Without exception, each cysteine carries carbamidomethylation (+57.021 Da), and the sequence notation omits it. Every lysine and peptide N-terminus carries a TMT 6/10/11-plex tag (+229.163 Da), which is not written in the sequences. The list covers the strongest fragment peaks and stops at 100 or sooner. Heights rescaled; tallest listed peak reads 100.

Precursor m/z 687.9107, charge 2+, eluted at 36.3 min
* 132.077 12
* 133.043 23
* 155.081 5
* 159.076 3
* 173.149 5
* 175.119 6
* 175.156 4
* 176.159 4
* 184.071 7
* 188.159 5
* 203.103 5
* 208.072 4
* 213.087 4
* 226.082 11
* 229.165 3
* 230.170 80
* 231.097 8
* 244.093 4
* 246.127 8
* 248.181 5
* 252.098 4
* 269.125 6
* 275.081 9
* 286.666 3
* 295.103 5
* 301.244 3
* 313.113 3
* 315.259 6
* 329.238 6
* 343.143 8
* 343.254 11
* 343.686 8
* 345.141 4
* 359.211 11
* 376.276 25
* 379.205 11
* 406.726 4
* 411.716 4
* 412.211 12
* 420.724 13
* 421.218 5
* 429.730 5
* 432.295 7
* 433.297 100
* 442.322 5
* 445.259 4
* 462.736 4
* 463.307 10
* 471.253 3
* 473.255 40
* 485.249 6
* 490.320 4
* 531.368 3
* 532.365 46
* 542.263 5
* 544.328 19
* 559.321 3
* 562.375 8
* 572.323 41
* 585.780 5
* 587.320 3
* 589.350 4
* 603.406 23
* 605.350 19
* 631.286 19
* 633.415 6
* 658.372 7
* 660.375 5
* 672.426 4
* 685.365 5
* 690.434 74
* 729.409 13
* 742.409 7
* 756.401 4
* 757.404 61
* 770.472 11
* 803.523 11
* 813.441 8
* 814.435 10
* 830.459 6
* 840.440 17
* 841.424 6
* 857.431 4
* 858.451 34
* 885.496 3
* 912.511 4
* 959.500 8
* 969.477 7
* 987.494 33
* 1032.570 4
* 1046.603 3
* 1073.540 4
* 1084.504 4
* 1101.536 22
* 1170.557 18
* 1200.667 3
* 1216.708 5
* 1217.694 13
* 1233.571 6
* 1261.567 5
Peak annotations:
376.276  y1+
463.307  y2+
562.375  y3+
633.415  y4+
770.472  y5+
885.496  y6+
1032.570  y7+
343.254  b1+
490.320  b2+
605.350  b3+
742.409  b4+
813.441  b5+
912.511  b6+
315.259  a1+
230.170  whole tag
Proposed sequence: LFDHAVSK
Confidence: 90%
PTMs: only the fixed ones
Precursor mass error: -0.3 ppm
Cleavages seen: 7 of 7
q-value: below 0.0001
From protein: Long-chain-fatty-acid--CoA ligase 4 (ACSL4, O60488)
Residues whose order the peaks leave open: none

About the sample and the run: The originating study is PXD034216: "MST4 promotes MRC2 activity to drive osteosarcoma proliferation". The sample was obtained from Homo sapiens. Sample details: strain: SaOS-2; material: osteosarcoma cells; tmt mix: MST4 overexpression and empty vector control, three replicates each. Protease used: trypsin. Tandem mass spectra were obtained on Orbitrap Fusion by means of HCD fragmentation.